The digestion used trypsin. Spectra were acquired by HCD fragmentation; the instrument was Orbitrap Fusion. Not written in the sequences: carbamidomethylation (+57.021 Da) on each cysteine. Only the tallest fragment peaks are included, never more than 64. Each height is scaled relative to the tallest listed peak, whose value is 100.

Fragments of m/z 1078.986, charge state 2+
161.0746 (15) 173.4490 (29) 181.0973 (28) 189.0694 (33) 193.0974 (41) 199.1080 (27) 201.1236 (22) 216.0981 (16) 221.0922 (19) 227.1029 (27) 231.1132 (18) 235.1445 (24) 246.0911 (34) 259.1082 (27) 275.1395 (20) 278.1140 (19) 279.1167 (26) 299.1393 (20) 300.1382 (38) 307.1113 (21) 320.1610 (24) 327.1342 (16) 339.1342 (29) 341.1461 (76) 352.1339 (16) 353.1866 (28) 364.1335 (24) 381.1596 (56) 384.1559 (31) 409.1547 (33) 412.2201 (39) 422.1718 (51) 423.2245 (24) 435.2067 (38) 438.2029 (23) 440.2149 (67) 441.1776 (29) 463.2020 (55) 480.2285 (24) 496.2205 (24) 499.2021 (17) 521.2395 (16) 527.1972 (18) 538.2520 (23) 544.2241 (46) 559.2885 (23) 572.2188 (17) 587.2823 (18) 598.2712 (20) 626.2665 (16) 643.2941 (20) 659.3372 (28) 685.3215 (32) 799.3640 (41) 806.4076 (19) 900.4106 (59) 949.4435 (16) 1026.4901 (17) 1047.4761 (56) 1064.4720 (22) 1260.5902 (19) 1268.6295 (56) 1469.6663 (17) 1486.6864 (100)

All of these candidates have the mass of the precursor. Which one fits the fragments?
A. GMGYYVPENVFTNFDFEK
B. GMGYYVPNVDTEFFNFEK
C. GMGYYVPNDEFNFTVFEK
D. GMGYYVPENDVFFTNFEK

A fits best. The matched b and y ions number 12 for A, 6 for B, 6 for C and 7 for D.

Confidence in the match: 99%
Peaks accounted for:
- a2, 161.07
- b2, 189.07
- b3, 246.09
- PEN internal, 341.15
- MGY internal, 352.13
- a4, 381.16
- GYY internal, 384.16
- b4, 409.15
- y3, 423.22
- VPEN internal, 440.21
- y4, 538.25
- a5, 544.22
- b5, 572.22
- PENVF internal, 587.28
- y5, 685.32
- y6, 799.36
- y7, 900.41
- y8, 1047.48
- y10, 1260.59
- y12-NH3, 1469.67
- y12, 1486.69